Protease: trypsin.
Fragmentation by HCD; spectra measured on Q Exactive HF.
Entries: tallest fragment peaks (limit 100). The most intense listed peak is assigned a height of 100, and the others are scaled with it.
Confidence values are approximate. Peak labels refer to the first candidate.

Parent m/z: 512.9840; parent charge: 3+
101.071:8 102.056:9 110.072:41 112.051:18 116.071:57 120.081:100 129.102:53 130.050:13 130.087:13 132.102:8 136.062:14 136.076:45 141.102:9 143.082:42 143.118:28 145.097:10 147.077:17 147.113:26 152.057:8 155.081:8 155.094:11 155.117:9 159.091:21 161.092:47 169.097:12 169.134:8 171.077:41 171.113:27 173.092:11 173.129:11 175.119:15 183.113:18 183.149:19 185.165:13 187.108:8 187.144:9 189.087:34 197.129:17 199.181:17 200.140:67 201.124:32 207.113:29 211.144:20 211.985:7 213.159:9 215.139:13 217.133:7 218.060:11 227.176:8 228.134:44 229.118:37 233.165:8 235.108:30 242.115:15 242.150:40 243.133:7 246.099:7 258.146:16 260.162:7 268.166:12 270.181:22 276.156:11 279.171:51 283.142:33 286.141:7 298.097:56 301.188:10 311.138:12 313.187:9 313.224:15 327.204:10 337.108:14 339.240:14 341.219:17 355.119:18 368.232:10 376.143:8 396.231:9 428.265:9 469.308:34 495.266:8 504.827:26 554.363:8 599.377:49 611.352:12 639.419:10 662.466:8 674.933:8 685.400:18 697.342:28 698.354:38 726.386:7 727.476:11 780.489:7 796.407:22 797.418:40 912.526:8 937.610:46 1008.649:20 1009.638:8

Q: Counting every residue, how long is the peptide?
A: 15 residues.

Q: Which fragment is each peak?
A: {"147.11": "y1+ +K", "276.16": "y2+ +E", "599.38": "y5+ +PLI", "727.48": "y6+ +K", "937.61": "y8+ +PL", "469.31": "y8++", "1008.65": "y9+ +A", "504.83": "y9++", "554.36": "y10++ +V", "639.42": "y12++ +GL", "674.93": "y13++ +A", "189.09": "b2+ +ST", "129.10": "y1-H2O+", "130.09": "y1-NH3+", "258.15": "y2-H2O+", "171.08": "b2-H2O+", "242.12": "b3-H2O+", "161.09": "a2+", "242.15": "int(AGL)", "268.17": "int(VAP)", "270.18": "int(GLV)", "339.24": "int(PLK)", "341.22": "int(AGLV)", "662.47": "int(PLKPLI)", "102.06": "imm E"}

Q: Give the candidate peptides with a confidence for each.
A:
1) STAGLVAPLKPLIEK | confident

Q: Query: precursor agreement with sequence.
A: Theory gives m/z 512.9835; the error is then +1.0 ppm.

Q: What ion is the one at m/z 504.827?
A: The annotation at m/z 504.827 is y9++, which stands for the last 9 residues (APLKPLIEK), charge 2+.

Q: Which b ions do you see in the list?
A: b2.